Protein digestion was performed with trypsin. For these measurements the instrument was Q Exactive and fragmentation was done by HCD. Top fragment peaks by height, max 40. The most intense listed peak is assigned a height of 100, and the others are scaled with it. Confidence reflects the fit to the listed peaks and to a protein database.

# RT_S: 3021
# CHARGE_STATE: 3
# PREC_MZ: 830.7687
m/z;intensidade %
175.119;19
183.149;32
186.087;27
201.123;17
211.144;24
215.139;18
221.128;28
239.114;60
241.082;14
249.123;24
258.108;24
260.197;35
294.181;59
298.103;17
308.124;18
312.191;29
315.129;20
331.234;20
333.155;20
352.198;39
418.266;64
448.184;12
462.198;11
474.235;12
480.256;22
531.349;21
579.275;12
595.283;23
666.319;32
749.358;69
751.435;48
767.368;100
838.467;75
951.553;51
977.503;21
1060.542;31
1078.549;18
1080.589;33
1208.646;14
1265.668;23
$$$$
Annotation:
183.149 → int. PL-CO
186.087 → int. GQ
201.123 → y4-NH3++
211.144 → int. PL
215.139 → int. LT
221.128 → int. TF-CO
239.114 → b2
249.123 → int. TF
258.108 → int. QE
260.197 → y2
294.181 → int. TPL-H2O
308.124 → int. SGY
312.191 → int. TPL
315.129 → int. QDA
331.234 → y3
333.155 → int. FGQ
352.198 → b3
418.266 → y4
462.198 → int. FGQE
480.256 → b4
531.349 → y5
595.283 → b5
666.319 → b6
749.358 → b7-H2O
751.435 → y7
767.368 → b7
838.467 → y8
951.553 → y9
977.503 → b9
1060.542 → b10-H2O
1078.549 → b10
1080.589 → y10
1208.646 → y11
1265.668 → y12
Best match: THLQDATPLTFGQELSGYISALK
Estimated confidence: 99%
Other contenders: none close
Modified residues: none
Intensity explained: 93%
Bonds covered: 18 of 22
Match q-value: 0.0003
Order taken from the database: T1-H2, P8-L9, G17-Y18, L22-K23